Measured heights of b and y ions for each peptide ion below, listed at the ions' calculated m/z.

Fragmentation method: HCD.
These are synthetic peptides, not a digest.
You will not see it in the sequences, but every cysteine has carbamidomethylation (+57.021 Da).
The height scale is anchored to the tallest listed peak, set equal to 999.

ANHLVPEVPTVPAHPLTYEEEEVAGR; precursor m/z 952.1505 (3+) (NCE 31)
175.119	38	y(1)
232.140	20	y(2)
303.178	29	y(3)
323.146	967	b(3)
402.246	60	y(4)
436.230	999	b(4)
531.289	56	y(5)
535.299	870	b(5)
579.319	29	b(11)²⁺
660.331	50	y(6)
696.836	55	y(12)²⁺
761.394	32	b(7)
765.365	70	y(13)²⁺
789.374	50	y(7)
849.410	253	y(15)²⁺
860.462	91	b(8)
898.944	41	y(16)²⁺
918.416	47	y(8)
997.995	346	y(18)²⁺
1047.529	68	y(19)²⁺
1058.563	11	b(10)
1081.480	68	y(9)
1157.631	37	b(11)
1160.576	474	y(21)²⁺
1162.582	21	b(21)²⁺
1182.527	110	y(10)
1210.111	87	y(22)²⁺
1266.653	14	y(23)²⁺
1295.611	42	y(11)
1325.721	18	b(13)
1392.664	651	y(12)
1529.723	66	y(13)
1600.760	25	y(14)
1697.813	410	y(15)
1994.982	58	y(18)

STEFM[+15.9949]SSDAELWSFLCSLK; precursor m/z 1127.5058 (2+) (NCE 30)
147.113	97	y(1)
189.087	107	b(2)
260.197	82	y(2)
318.130	296	b(3)
347.229	266	y(3)
465.198	223	b(4)
507.260	586	y(4)
612.233	136	b(5)
620.344	429	y(5)
699.265	65	b(6)
767.412	311	y(6)
786.297	33	b(7)
854.444	999	y(7)
901.324	70	b(8)
968.945	29	y(16)²⁺
972.362	53	b(9)
1040.523	837	y(8)
1101.404	78	b(10)
1153.607	515	y(9)
1214.488	56	b(11)
1282.650	352	y(10)
1353.687	260	y(11)
1468.714	243	y(12)
1555.746	253	y(13)
1642.778	384	y(14)
1789.813	69	y(15)

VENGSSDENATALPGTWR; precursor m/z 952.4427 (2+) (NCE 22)
175.119	22	y(1)
229.118	20	b(2)
343.161	18	b(3)
361.198	32	y(2)
400.183	13	b(4)
462.246	6	y(3)
487.215	14	b(5)
519.267	26	y(4)
574.247	5	b(6)
616.320	999	y(5)
689.274	22	b(7)
729.404	224	y(6)
781.366	6	y(15)²⁺
800.441	98	y(7)
818.316	24	b(8)
838.387	98	y(16)²⁺
901.489	135	y(8)
902.908	17	y(17)²⁺
932.359	29	b(9)
972.526	58	y(9)
1003.396	55	b(10)
1086.569	59	y(10)
1104.444	31	b(11)
1175.481	80	b(12)
1215.612	44	y(11)
1288.565	267	b(13)
1330.639	37	y(12)
1417.671	60	y(13)
1504.703	19	y(14)
1543.687	6	b(16)
1561.724	26	y(15)
1729.766	12	b(17)

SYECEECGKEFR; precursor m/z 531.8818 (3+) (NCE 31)
175.119	124	y(1)
226.119	4	y(3)²⁺
251.103	446	b(2)
290.166	7	y(4)²⁺
318.677	19	y(5)²⁺
322.187	430	y(2)
380.145	52	b(3)
398.692	166	y(6)²⁺
451.230	238	y(3)
463.213	138	y(7)²⁺
527.735	248	y(8)²⁺
540.176	4	b(4)
579.325	61	y(4)
607.750	950	y(9)²⁺
636.346	294	y(5)
672.271	999	y(10)²⁺
753.803	74	y(11)²⁺
796.377	267	y(6)
925.420	205	y(7)
1054.462	156	y(8)
1214.493	13	y(9)

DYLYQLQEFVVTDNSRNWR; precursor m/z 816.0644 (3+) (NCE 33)
175.119	100	y(1)
279.098	759	b(2)
361.198	19	y(2)
392.182	312	b(3)
416.712	143	y(6)²⁺
475.241	37	y(3)
524.750	31	y(8)²⁺
555.245	47	b(4)
574.284	71	y(9)²⁺
623.818	72	y(10)²⁺
697.352	205	y(11)²⁺
718.374	19	y(5)
761.873	219	y(12)²⁺
825.903	506	y(13)²⁺
832.417	204	y(6)
882.445	808	y(14)²⁺
946.474	710	y(15)²⁺
1028.006	999	y(16)²⁺
1048.492	39	y(8)
1084.548	233	y(17)²⁺
1147.560	28	y(9)
1393.697	17	y(11)

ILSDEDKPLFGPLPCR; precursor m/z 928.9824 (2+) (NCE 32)
175.119	57	y(1)
227.175	151	b(2)
314.207	34	b(3)
335.150	15	y(2)
429.234	45	b(4)
432.202	230	y(3)
528.787	18	y(9)²⁺
545.286	12	y(4)
558.277	34	b(5)
592.834	109	y(10)²⁺
642.339	101	y(5)
650.348	23	y(11)²⁺
673.304	95	b(6)
699.361	332	y(6)
714.869	44	y(12)²⁺
772.382	35	y(13)²⁺
801.399	71	b(7)
815.898	171	y(14)²⁺
846.429	163	y(7)
872.440	89	y(15)²⁺
898.452	24	b(8)
959.513	65	y(8)
1011.536	27	b(9)
1056.566	999	y(9)
1158.604	34	b(10)
1184.661	103	y(10)
1215.626	8	b(11)
1299.688	73	y(11)
1312.678	5	b(12)
1425.762	18	b(13)
1428.730	29	y(12)
1543.757	23	y(13)
1630.789	76	y(14)

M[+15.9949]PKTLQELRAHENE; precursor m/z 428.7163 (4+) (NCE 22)
148.060	222	y(1)
262.103	61	y(2)
294.165	28	b(5)²⁺
358.194	41	b(6)²⁺
375.848	12	y(9)³⁺
391.146	12	y(3)
422.715	28	b(7)²⁺
434.717	106	y(7)²⁺
441.240	53	b(11)³⁺
474.238	25	b(4)
484.254	97	b(12)³⁺
489.923	54	y(12)³⁺
499.239	254	y(8)²⁺
522.268	999	b(13)³⁺
522.274	999	y(13)³⁺
563.268	251	y(9)²⁺
592.826	21	b(10)²⁺
619.810	22	y(10)²⁺
661.356	46	b(11)²⁺
670.334	55	y(11)²⁺
725.877	18	b(12)²⁺

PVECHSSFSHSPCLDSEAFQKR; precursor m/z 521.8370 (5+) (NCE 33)
175.119	471	y(1)
197.128	353	b(2)
217.131	83	y(5)³⁺
289.674	264	y(4)²⁺
303.214	311	y(2)
312.134	290	b(5)²⁺
325.193	660	y(5)²⁺
355.650	129	b(6)²⁺
390.166	354	b(10)³⁺
419.177	135	b(11)³⁺
431.272	727	y(3)
433.230	244	y(7)²⁺
450.887	606	y(11)³⁺
486.202	239	b(4)
490.743	216	y(8)²⁺
504.871	245	b(13)³⁺
547.285	161	y(9)²⁺
578.341	743	y(4)
627.301	533	y(10)²⁺
649.378	753	y(5)
661.639	141	y(17)³⁺
675.827	999	y(11)²⁺
719.343	240	y(12)²⁺
756.803	170	b(13)²⁺
778.421	209	y(6)
865.453	262	y(7)
870.859	215	b(15)²⁺
980.480	271	y(8)
1093.564	185	y(9)

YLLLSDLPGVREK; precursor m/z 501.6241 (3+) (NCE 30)
147.113	8	y(1)
277.155	439	b(2)
343.203	270	y(6)²⁺
390.239	99	b(3)
399.745	117	y(7)²⁺
432.257	37	y(3)
457.259	29	y(8)²⁺
500.775	271	y(9)²⁺
503.323	10	b(4)
531.325	10	y(4)
557.317	377	y(10)²⁺
588.346	123	y(5)
613.859	585	y(11)²⁺
614.358	426	b(11)²⁺
670.401	137	y(12)²⁺
685.399	999	y(6)
705.382	18	b(6)
798.483	164	y(7)
913.510	93	y(8)
1000.542	317	y(9)
1113.626	41	y(10)

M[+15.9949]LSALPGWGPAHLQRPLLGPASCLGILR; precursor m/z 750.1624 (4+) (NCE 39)
175.119	999	y(1)
261.127	603	b(2)
288.203	131	y(2)
348.159	101	b(3)
419.196	87	b(4)
458.309	77	y(4)
493.776	57	y(9)²⁺
635.371	78	y(12)²⁺
674.348	102	b(13)²⁺
686.354	85	b(7)
709.405	108	y(20)³⁺
738.377	66	b(14)²⁺
771.432	139	y(21)³⁺
790.439	108	y(22)³⁺
818.455	145	y(7)
822.790	231	y(23)³⁺
825.977	131	y(15)²⁺
882.519	292	y(16)²⁺
951.049	208	y(17)²⁺
986.545	151	y(9)
1035.094	210	y(19)²⁺
1043.567	178	y(10)
1063.604	317	y(20)²⁺
1156.644	106	y(21)²⁺
1156.651	106	y(11)
1185.155	162	y(22)²⁺
1233.681	222	y(23)²⁺
1366.787	160	y(13)

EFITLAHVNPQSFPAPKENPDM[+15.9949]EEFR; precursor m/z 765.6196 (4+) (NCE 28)
175.119	22	y(1)
226.119	163	y(3)²⁺
277.118	305	b(2)
322.187	96	y(2)
364.158	4	y(5)²⁺
390.202	38	b(3)
451.230	25	y(3)
470.197	47	y(7)²⁺
491.250	24	b(4)
513.274	16	b(9)²⁺
525.908	164	y(13)³⁺
527.219	10	y(8)²⁺
561.801	23	b(10)²⁺
574.931	28	y(14)³⁺
580.273	23	y(4)
604.334	7	b(5)
625.830	17	b(11)²⁺
655.788	12	y(10)²⁺
669.346	41	b(12)²⁺
675.371	20	b(6)
678.979	173	y(17)³⁺
704.314	511	y(11)²⁺
727.308	54	y(5)
739.833	85	y(12)²⁺
788.359	999	y(13)²⁺
795.702	47	y(20)³⁺
812.430	20	b(7)
819.381	87	y(21)³⁺
842.335	10	y(6)
857.076	55	y(22)³⁺
861.893	148	y(14)²⁺
870.416	12	b(23)³⁺
890.759	225	y(23)³⁺
905.409	283	y(15)²⁺
911.499	34	b(8)
928.453	160	y(24)³⁺
939.388	65	y(7)
969.439	22	y(16)²⁺
977.476	11	y(25)³⁺
1017.965	66	y(17)²⁺
1025.542	128	b(9)
1053.431	35	y(8)
1074.986	45	y(18)²⁺
1124.521	38	y(19)²⁺
1182.473	37	y(9)
1193.050	12	y(20)²⁺
1228.569	7	y(21)²⁺
1337.685	9	b(12)
1407.621	38	y(11)
1478.658	8	y(12)
1575.711	8	y(13)